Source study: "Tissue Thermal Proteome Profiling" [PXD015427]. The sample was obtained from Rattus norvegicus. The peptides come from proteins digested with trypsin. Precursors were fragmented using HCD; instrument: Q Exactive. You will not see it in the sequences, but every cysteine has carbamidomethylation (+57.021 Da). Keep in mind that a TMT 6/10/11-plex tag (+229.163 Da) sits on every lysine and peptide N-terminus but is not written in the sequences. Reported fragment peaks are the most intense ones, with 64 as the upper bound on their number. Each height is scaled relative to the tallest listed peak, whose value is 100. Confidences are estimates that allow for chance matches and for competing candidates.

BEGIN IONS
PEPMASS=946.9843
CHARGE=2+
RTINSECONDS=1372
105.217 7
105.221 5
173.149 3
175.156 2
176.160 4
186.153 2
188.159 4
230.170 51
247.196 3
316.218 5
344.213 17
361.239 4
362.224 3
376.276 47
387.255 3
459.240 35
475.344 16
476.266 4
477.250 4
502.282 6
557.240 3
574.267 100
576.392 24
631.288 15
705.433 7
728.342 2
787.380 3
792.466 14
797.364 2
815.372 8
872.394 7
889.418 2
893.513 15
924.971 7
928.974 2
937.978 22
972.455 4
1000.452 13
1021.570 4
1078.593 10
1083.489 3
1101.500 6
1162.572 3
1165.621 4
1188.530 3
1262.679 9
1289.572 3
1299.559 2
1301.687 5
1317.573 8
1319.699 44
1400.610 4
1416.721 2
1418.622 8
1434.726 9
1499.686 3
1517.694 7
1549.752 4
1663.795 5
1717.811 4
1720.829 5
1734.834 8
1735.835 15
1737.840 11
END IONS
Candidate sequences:
1) NDDGPSGQTSETVK	very strong
Theoretical neutral mass: 1891.9529 Da | Error: +0.6 ppm | Matched intensity: 83% | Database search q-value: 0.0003 | Observed mass: 1891.954 Da | Residues whose order the peaks leave open: none
Interpreted peaks: b_3 = 574.27, intact tag = 230.17, y_1 = 376.28, y_11 = 1319.70, b_2 = 459.24, y_3 = 576.39, precursor-H2O^2 = 937.98, b_1 = 344.21, y_2 = 475.34, b_4 = 631.29, y_6 = 893.51, y_5 = 792.47, b_8 = 1000.45, y_8 = 1078.59, y_12 = 1434.73, y_10 = 1262.68, b_11 = 1317.57, b_6 = 815.37, b_12 = 1418.62, b_13 = 1517.69, y_4 = 705.43, b_7 = 872.39, y_7-H2O^2 = 502.28, b_9 = 1101.50, y_11-H2O = 1301.69, a_1 = 316.22, y_9 = 1165.62, b_12-H2O = 1400.61, a_8 = 972.46, y_13 = 1549.75, y_7 = 1021.57, b_10 = 1188.53, b_3-NH3 = 557.24, a_6 = 787.38, b_13-H2O = 1499.69, b_9-H2O = 1083.49, a_11 = 1289.57, b_11-H2O = 1299.56, y_12-H2O = 1416.72, b_6-H2O = 797.36, b_5 = 728.34